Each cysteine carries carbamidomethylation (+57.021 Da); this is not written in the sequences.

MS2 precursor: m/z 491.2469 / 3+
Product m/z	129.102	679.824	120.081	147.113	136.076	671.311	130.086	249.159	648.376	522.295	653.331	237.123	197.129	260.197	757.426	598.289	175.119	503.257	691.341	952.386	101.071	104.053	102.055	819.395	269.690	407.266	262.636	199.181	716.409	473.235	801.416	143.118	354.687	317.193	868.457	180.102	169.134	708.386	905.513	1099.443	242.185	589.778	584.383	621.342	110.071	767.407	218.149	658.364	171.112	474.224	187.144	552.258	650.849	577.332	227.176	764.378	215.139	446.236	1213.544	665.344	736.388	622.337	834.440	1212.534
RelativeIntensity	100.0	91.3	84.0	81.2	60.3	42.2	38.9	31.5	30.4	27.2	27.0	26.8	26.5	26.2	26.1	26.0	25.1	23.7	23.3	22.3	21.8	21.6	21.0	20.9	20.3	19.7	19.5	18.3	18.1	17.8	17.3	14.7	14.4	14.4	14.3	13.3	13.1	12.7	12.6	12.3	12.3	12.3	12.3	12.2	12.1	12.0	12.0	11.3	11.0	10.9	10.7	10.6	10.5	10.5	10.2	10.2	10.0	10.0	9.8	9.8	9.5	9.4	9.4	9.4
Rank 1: LYREEQMDFLK
Conf.: 0.99
Mods: none
Chemical formula: C66H102N16O20S
Calculated mass: 1470.7177 Da
Bond coverage: 8 of 10
Source protein: NADH-quinone oxidoreductase subunit C/D (nuoC, A0A412XXW4)
Location: 19-29
Order not fixed by the main ion series: R3-E5
Peak labels:
- 147.113: y1
- 260.197: y2
- 407.266: y3
- 522.295: y4
- 653.331: y5
- 598.289: y9 2+
- 679.824: y10 2+
- 691.341: b5
- 819.395: b6
- 1212.534: b9
- 129.102: y1-H2O
- 130.086: y1-NH3
- 242.185: y2-H2O
- 589.778: y9-NH3 2+
- 671.311: y10-NH3 2+
- 249.159: a2
- 101.071: immonium Q
- 102.055: immonium E
- 104.053: immonium M
- 120.081: immonium F
- 136.076: immonium Y
- 1213.544: b9 iso1
Apparently also in the isolation window: AM[+15.9949]HPVLEELKGQIGEAAR/4 at m/z 492.01, with y1 175.119, y3 317.193, y4 446.236, y5 503.257, b5 552.258, b6 665.344, y8 801.416

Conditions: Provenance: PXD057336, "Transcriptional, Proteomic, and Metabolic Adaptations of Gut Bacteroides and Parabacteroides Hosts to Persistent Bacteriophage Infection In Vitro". Digested with trypsin. Peptides were fragmented with HCD and the spectra were recorded on Orbitrap Exploris 480.